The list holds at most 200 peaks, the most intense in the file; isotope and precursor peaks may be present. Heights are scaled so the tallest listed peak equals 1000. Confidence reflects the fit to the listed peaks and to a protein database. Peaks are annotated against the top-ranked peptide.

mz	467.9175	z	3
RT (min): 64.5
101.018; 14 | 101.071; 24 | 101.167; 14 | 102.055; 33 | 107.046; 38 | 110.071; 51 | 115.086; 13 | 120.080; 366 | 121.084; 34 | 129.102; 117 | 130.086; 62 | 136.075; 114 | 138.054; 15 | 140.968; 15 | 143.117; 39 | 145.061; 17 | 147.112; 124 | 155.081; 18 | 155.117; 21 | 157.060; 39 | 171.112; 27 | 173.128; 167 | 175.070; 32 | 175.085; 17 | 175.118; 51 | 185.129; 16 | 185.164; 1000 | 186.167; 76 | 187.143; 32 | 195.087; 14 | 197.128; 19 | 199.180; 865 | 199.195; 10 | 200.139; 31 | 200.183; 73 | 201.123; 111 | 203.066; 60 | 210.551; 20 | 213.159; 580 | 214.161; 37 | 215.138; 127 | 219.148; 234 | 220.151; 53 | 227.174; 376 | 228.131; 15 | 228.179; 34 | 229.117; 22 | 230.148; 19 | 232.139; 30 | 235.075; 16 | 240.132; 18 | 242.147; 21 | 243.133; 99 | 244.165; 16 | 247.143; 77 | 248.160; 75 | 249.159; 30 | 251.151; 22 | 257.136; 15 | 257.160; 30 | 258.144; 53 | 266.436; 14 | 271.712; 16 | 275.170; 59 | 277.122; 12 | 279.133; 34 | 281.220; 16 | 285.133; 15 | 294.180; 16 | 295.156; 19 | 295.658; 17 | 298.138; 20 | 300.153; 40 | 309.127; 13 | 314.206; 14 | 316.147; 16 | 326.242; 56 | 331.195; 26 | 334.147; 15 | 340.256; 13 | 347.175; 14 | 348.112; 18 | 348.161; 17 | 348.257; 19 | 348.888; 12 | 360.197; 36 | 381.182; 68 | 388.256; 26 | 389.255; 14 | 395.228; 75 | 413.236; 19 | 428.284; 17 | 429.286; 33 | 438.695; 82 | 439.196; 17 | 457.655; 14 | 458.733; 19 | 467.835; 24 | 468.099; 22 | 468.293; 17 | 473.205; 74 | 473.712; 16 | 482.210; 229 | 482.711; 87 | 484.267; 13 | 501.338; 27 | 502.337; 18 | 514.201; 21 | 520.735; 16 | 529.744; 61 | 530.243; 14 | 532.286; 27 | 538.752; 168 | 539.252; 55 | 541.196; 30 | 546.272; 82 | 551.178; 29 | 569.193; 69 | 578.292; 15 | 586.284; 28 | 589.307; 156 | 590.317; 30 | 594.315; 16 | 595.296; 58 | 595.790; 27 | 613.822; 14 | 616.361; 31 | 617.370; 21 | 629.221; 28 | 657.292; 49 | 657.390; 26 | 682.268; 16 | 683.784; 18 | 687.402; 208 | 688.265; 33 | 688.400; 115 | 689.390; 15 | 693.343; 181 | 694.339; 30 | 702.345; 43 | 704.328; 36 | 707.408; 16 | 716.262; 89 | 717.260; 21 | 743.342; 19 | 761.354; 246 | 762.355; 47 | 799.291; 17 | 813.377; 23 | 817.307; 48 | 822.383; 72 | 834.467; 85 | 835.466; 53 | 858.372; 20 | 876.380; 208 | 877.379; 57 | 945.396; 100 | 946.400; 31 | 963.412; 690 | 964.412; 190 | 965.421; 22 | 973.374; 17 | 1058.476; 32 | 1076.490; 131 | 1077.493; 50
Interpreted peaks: a2 = 185.164, int. LL-28 = 199.180, y9 = 963.412, b2 = 213.159, int. LL = 227.174, immonium F = 120.080, y7 = 761.354, y9(2+) = 482.210, y8 = 876.380, y9 isotope = 964.412, y10(2+) = 538.752, int. LS-28 = 173.128, y5 = 589.307, y10 = 1076.490, y1 = 147.112, y1-18 = 129.102, int. LS = 201.123, y9-18 = 945.396, y9(2+) isotope = 482.711, y8(2+) = 438.695, a2 isotope = 186.167, y3 = 395.228, y2 = 248.160, y9-18(2+) = 473.205, int. LL-28 isotope = 200.183, y7(2+) = 381.182, y1-17 = 130.086, y10-18(2+) = 529.744, int. SD = 203.066, y11(2+) = 595.296, y8 isotope = 877.379, b3 = 326.242, y10(2+) isotope = 539.252, immonium H = 110.071, y10 isotope = 1077.493, y7 isotope = 762.355, b2 isotope = 214.161, y6 = 704.328, int. LL isotope = 228.179, immonium F isotope = 121.084, int. SD-28 = 175.070, y10-18 = 1058.476, y9-18 isotope = 946.400, y11-18(2+) = 586.284, y4 = 532.286, y9 2nd isotope = 965.421, y8-18 = 858.372, int. LSD-18 = 298.138, y2-18 = 230.148, y5(2+) = 295.156, y7-18 = 743.342, y8(2+) isotope = 439.196, int. LSD = 316.147, int. HF = 285.133, y10-18(2+) isotope = 530.243, int. GH = 195.087, int. LLS = 314.206, int. LLL = 340.256
Candidates: {"VLLLSDGN[+0.9840]GHFTK": "secure, 99%"}
Formula: C63H100N16O20 | Error: +0.5 ppm | Explained intensity: 66% | Cleavages seen: 11 of 12 | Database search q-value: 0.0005 | Species: Marchantia polymorpha | Measured neutral mass: 1400.731 Da

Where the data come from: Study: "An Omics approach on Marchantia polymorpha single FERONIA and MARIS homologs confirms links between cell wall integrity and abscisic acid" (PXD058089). Organism(s): Marchantia polymorpha. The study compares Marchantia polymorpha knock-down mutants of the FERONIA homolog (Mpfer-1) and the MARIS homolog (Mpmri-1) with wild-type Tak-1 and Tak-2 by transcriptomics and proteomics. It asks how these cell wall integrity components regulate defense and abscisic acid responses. Enzyme: trypsin. The spectra come from Q Exactive Plus, and fragmentation was by HCD.